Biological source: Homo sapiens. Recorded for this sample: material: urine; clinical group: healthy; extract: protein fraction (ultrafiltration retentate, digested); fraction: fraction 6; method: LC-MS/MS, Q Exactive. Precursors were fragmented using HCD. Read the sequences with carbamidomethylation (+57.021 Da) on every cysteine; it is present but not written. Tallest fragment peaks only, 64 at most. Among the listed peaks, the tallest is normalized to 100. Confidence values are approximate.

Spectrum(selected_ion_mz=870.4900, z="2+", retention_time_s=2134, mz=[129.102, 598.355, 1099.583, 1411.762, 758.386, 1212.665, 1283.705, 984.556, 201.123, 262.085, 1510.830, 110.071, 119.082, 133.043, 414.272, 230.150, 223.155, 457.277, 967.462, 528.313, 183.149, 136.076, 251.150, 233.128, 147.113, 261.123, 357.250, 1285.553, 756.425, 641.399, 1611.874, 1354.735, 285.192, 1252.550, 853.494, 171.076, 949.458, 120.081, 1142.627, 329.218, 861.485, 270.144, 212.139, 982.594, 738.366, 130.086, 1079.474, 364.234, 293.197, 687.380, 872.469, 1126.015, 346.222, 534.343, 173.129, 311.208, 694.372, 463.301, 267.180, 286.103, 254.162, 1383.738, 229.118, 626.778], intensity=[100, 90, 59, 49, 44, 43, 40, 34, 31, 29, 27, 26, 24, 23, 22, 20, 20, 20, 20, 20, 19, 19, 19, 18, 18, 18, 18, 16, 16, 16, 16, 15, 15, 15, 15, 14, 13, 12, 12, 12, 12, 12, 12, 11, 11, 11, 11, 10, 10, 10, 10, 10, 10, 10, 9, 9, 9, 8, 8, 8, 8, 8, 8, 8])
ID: KTVGAALDILCPSGPIK
Posterior probability: 0.99
Alternative assignments: n/a
Mods: only the fixed ones
Molecular formula: C77H134N20O23S
Precursor mass error: +0.2 ppm
Matched intensity: 64%
Bond coverage: 13 of 16
From protein: Beta-galactosidase (GLB1, P16278)
Order not fixed by the main ion series: P12-S13, P15-I16
Annotated peaks: 129.102 -> y1-18; 130.086 -> y1-17; 133.043 -> Imm-C(cam); 147.113 -> y1; 173.129 -> int. TV-28; 201.123 -> int. TV; 212.139 -> b2-18; 229.118 -> int. LD; 230.150 -> b2; 311.208 -> b3-18; 329.218 -> b3; 357.250 -> y3; 414.272 -> y4; 457.277 -> b5; 528.313 -> b6; 598.355 -> y6; 641.399 -> b7; 756.425 -> b8; 758.386 -> y7; 861.485 -> p-18^2; 982.594 -> b10; 984.556 -> y9; 1099.583 -> y10; 1142.627 -> b11; 1212.665 -> y11; 1283.705 -> y12; 1354.735 -> y13; 1383.738 -> b14; 1411.762 -> y14; 1510.830 -> y15; 1611.874 -> y16